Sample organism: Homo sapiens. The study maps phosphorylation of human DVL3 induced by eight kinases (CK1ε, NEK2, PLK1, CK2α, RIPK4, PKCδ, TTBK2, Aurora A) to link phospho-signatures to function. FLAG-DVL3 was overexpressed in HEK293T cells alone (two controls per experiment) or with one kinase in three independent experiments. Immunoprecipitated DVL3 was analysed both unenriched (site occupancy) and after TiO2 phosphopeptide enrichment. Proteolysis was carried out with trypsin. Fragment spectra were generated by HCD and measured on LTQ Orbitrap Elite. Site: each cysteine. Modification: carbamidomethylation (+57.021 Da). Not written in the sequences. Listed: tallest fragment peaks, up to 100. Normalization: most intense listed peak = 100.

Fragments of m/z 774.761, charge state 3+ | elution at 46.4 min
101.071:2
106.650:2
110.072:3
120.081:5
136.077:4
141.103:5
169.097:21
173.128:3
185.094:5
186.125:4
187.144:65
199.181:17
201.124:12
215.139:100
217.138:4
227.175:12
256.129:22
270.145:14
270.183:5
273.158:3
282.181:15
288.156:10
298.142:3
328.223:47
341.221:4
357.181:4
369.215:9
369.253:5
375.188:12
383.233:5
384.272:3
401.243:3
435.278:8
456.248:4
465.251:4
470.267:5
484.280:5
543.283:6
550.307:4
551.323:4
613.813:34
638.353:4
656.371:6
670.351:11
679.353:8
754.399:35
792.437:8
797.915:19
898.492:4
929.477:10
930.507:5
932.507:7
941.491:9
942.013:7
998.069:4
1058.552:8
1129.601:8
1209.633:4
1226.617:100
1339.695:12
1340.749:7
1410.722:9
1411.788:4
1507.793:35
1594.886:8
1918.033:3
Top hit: TLLISSLSPALPAEHLEDRLF
Confidence: very strong
Not ruled out: none close
Molecular formula: C106H172N26O32; Theoretical neutral mass: 2321.2631 Da; Intensity explained: 83%; Protein match: Putative RNA-binding protein 15B (RBM15B, Q8NDT2); Termini: one end was not made by the enzyme; Stretches of unproven order: T1-L2, S5-L7, P12-E14, R19-F21
Peak annotations: 110.072 (H immonium), 120.081 (F immonium), 141.103 (PA-CO internal), 169.097 (PA internal), 173.128 (IS-CO internal), 185.094 (SP internal), 187.144 (a2), 199.181 (LL-CO internal), 201.124 (IS internal), 215.139 (b2), 227.175 (LL internal), 256.129 (SPA internal), 270.145 (ISS-H2O internal), 282.181 (PAL internal), 288.156 (ISS internal), 298.142 (PAE internal), 328.223 (b3), 369.215 (LSPA internal), 375.188 (SSLS internal), 401.243 (LISS internal), 435.278 (y3), 456.248 (y7-H2O++), 465.251 (y7++), 550.307 (y4), 613.813 (y10++), 670.351 (y11++), 679.353 (y5), 754.399 (y13++), 792.437 (y6), 797.915 (y14++), 929.477 (y7), 941.491 (y17++), 1226.617 (y10), 1339.695 (y11), 1410.722 (y12), 1507.793 (y13)